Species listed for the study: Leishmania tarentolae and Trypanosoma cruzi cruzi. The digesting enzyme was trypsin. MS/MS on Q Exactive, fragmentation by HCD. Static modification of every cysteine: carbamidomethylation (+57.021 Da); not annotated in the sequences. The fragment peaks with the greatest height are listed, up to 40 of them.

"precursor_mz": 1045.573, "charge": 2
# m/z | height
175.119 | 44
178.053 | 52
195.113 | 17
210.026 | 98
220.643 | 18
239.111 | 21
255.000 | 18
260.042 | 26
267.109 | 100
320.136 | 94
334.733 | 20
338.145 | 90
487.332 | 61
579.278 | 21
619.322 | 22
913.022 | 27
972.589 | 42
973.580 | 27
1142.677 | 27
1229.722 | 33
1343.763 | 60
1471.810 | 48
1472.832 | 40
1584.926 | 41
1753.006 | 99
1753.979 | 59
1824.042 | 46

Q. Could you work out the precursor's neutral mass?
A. 2089.131 Da; that is (m/z − 1.00728) times 2.

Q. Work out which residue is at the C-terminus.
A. That is arginine (R).

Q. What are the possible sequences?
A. {"HEAPALQNSAVVLSADKLAR": "99%"}

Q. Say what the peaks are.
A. 175.119 y1, 239.111 a2, 267.109 b2, 320.136 b3-H2O, 338.145 b3, 487.332 y4, 619.322 b6, 972.589 y9, 1142.677 y11, 1229.722 y12, 1343.763 y13, 1471.810 y14, 1584.926 y15, 1753.006 y17, 1824.042 y18

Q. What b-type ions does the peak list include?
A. b2, b3 and b6.